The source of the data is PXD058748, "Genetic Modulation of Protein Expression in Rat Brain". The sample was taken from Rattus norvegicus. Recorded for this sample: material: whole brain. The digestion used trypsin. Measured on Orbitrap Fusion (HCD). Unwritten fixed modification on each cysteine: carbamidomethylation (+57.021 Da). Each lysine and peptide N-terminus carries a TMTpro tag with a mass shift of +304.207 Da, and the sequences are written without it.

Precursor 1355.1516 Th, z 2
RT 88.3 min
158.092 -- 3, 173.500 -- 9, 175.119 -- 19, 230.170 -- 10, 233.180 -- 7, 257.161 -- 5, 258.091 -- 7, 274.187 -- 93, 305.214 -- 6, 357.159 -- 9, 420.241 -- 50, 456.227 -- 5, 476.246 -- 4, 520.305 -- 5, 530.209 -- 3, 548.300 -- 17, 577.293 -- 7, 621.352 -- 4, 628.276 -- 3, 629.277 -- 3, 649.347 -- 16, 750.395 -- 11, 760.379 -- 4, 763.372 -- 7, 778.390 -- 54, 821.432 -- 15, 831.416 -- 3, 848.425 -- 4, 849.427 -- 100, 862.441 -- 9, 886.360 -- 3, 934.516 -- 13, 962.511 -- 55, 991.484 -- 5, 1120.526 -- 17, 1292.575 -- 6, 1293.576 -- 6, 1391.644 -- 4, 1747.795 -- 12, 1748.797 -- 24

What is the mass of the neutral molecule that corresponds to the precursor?
It is 2708.289 Da, since (m/z − 1.00728) × 2 gives that value.

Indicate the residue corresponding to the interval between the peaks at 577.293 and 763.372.
The gap amounts to 186.079; the matching residue is tryptophan (W) at residue mass 186.079.

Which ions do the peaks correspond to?
175.119 y1 +R
274.187 y2 +V
476.246 y4 +SD
577.293 y5 +T
763.372 y6 +W
862.441 y7 +V
991.484 y8 +E
1120.526 y9 +E
1292.575 y11 +GD
1391.644 y12 +V
1747.795 y15 +PCV
420.241 b1 +D
548.300 b2 +Q
649.347 b3 +T
778.390 b4 +E
849.427 b5 +A
962.511 b6 +I
158.092 y1-NH3
257.161 y2-NH3
760.379 b4-H2O
831.416 b5-H2O
520.305 a2
621.352 a3
750.395 a4
821.432 a5
934.516 a6
258.091 internal PC
357.159 internal PCV
456.227 internal PCVV
628.276 internal PCVVGD
305.214 cleaved tag
1293.576 y11 M+1
1748.797 y15 M+1

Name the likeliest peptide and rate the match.
DQTEAIPCVVGDEEVWTSDVR [99%]

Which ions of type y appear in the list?
y1, y2, y4, y5, y6, y7, y8, y9, y11, y12 and y15.